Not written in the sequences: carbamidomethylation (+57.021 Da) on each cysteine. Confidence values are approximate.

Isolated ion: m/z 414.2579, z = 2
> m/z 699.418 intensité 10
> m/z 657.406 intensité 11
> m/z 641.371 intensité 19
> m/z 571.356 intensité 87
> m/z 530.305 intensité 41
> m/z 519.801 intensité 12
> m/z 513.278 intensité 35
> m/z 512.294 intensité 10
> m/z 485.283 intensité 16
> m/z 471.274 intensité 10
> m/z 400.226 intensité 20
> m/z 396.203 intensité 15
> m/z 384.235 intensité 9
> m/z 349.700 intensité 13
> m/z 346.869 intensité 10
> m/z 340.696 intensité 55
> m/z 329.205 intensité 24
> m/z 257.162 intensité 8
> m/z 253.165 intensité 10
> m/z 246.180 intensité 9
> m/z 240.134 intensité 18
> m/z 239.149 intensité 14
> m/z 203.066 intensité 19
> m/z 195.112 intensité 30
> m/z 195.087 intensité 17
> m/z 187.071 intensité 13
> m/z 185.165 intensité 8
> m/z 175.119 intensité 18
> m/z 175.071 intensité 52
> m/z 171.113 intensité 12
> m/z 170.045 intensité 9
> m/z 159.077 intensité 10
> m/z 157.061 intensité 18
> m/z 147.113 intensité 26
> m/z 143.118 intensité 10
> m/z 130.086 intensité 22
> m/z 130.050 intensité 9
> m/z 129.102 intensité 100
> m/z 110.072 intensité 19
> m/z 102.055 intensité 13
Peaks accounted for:
m/z 175.119: y1
m/z 571.356: y5
m/z 699.418: y6
m/z 257.162: b2
m/z 239.149: b2-H2O
m/z 240.134: b2-NH3
Interpretation: KQPISVR (0.99)
PTMs: none
Monoisotopic mass: 826.5025 Da
Precursor mass error: -1.5 ppm
Protein match: Tudor and KH domain-containing protein (Tdrkh, Q80VL1)
Organism: Mus musculus
Measured neutral mass: 826.501 Da

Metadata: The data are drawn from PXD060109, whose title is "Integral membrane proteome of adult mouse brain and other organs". Taxonomy: Mus musculus. Sample details: genotype: wild type; material: forebrain; extract: integral membrane fraction (carbonate-extracted); time: adult. The proteins had been digested by trypsin.